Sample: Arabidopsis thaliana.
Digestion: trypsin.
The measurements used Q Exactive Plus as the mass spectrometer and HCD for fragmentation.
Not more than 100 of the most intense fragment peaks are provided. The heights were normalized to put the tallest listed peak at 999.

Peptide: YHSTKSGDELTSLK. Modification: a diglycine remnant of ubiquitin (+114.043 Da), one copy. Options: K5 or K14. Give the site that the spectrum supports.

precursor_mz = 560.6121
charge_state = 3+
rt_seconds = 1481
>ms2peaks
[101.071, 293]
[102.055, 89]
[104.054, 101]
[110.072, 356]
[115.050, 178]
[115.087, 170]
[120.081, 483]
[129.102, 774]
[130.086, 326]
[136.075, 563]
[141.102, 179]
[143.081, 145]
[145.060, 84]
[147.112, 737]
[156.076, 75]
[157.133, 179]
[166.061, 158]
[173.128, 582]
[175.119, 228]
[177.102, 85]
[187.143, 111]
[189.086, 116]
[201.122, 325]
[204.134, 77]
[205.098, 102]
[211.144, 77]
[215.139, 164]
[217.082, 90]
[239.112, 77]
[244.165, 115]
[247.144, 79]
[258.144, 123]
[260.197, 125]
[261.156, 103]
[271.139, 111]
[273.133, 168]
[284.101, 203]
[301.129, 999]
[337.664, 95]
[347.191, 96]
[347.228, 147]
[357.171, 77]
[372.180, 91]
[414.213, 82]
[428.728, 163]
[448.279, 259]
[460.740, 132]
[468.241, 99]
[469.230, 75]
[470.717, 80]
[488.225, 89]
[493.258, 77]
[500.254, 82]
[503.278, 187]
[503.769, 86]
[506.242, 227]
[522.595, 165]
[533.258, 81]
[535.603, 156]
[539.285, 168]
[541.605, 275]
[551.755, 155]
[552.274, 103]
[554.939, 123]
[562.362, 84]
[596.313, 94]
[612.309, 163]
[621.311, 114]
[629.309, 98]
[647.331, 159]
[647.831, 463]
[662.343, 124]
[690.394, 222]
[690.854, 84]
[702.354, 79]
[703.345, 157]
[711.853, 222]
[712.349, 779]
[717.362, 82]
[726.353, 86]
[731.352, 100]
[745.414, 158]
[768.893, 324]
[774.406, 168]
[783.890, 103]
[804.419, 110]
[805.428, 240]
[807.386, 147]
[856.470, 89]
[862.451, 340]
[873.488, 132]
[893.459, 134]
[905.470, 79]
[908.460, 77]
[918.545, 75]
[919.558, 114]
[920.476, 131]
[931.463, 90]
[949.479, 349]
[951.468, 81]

Fits K5, not K14: y1 at 147.112, y8 at 862.451 and y9 at 949.479. The modification is located at K5, i.e. YHSTK(gg)SGDELTSLK.

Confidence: firm
What each peak is: imm. E (102.06) | imm. H (110.07) | y1-H2O (129.10) | y1-NH3 (130.09) | imm. Y (136.08) | y1 (147.11) | y2 (260.20) | a2 (273.13) | b2 (301.13) | y3 (347.23) | b5-H2O++ (357.17) | y4 (448.28) | precursor-NH3+++ (554.94) | y10++ (596.31) | y6 (690.39) | b5 (731.35) | y7 (805.43) | y8 (862.45) | y9-H2O (931.46) | y9 (949.48)